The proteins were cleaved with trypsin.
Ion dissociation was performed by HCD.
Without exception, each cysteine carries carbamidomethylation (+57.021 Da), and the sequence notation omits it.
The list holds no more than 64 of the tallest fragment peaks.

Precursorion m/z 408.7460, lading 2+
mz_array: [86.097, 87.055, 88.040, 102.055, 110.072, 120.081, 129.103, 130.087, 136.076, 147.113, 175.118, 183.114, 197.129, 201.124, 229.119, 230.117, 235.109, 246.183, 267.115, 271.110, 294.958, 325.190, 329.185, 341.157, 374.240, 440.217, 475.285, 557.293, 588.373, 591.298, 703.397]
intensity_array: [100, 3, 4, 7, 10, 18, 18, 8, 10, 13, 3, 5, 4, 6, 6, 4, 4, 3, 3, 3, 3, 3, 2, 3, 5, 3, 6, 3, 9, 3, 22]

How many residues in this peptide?
It has 7 residues.

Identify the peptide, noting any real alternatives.
  IDLTQVK: fairly confident, 95%

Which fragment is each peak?
Imm-L/I 86.097
Imm-D 88.040
y1-H2O 129.103
y1-NH3 130.087
y1 147.113
a2 201.124
b2 229.119
y2 246.183
int TQV 329.185
y3 374.240
y4 475.285
y5 588.373
y6 703.397

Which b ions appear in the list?
b2.

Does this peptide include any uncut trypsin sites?
No site was missed.

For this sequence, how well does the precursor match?
Calculated m/z 408.7449 implies an error of +2.7 ppm.